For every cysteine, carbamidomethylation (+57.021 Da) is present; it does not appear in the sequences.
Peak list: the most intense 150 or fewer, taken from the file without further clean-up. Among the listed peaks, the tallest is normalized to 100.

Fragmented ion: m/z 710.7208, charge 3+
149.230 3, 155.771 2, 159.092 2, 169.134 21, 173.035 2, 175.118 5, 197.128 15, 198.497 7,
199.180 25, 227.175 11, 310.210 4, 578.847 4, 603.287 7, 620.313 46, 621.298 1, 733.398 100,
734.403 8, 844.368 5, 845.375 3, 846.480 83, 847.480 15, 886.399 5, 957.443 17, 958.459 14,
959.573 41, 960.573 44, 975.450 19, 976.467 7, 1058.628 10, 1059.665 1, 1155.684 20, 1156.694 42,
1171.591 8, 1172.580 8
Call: LLTGTSDDTAPVILLW[+31.9898]NLR
Est. probability: 40%
Runners-up: nothing close
Fragment annotation:
- 159.09: immonium W
- 169.13: internal PV-CO
- 175.12: y_1
- 197.13: internal PV
- 199.18: a_2
- 227.18: b_2
- 310.21: b_3-H2O
- 603.29: y_4-NH3
- 620.31: y_4
- 733.40: y_5
- 734.40: y_5 isotope
- 846.48: y_6
- 847.48: y_6 isotope
- 886.40: b_9-H2O
- 957.44: b_10-H2O
- 959.57: y_7
- 960.57: y_7 isotope
- 975.45: b_10
- 1058.63: y_8
- 1155.68: y_9
- 1171.59: b_12

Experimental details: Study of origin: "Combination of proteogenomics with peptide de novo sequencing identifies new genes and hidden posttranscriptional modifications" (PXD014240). The sample analysed here came from Sordaria macrospora. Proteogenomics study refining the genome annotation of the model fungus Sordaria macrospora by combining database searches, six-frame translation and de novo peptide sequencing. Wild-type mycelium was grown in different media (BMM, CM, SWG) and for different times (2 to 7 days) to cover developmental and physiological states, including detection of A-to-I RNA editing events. The sample: strain: R19027 (wild type); genotype: wild type; genome: PRJNA391581; material: mycelium; time: 7 days; medium: BMM liquid medium; method: trypsin digestion, pH 8. Digestion was done with trypsin.